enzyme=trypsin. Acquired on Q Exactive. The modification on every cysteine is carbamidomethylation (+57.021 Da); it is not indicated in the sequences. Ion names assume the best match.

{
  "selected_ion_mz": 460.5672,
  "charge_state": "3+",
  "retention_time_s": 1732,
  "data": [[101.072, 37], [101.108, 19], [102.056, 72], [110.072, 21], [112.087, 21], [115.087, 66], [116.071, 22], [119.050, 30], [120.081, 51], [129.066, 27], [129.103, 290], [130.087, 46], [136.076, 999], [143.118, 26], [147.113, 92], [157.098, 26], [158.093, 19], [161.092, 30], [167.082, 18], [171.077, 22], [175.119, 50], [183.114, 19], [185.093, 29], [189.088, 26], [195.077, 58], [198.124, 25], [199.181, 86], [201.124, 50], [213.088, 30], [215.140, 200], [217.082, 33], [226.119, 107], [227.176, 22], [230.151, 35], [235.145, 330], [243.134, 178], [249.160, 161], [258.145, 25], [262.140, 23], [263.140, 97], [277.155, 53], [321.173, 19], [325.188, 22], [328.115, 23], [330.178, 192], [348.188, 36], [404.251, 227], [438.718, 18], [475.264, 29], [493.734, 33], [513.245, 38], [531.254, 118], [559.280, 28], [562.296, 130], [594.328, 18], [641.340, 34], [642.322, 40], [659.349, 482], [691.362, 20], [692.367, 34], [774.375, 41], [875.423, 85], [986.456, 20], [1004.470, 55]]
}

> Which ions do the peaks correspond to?
136.08: imm Y
659.35: y_6
235.15: a_2
129.10: y_1-H2O
215.14: internal LE-CO
330.18: y_6^2+
243.13: internal LE
249.16: internal YL-CO
562.30: y_5
263.14: b_2
147.11: y_1
875.42: y_8
102.06: imm E
1004.47: y_9
277.16: internal YL
130.09: y_1-NH3
774.38: y_7
642.32: y_6-NH3
513.25: internal PSGRD
641.34: y_6-H2O
217.08: internal TD
493.73: y_9-H2O^2+
213.09: internal DP
185.09: internal PS
475.26: y_4
559.28: y_10^2+
189.09: internal TD-CO
157.10: internal PS-CO
262.14: y_2
112.09: imm R-NH3
986.46: y_9-H2O
321.17: y_6-H2O^2+
101.11: imm K
167.08: internal PS-H2O

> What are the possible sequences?
VYLETDPSGRDK [very high, 99%]

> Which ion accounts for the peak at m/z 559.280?
The annotation at m/z 559.280 is y_10^2+, which stands for the last 10 residues (LETDPSGRDK), charge 2+.

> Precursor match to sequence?
Compared with the calculated m/z (460.5649), the error amounts to +5.0 ppm.

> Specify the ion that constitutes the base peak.
m/z 136.076 is due to imm Y, that is, the immonium ion of tyrosine.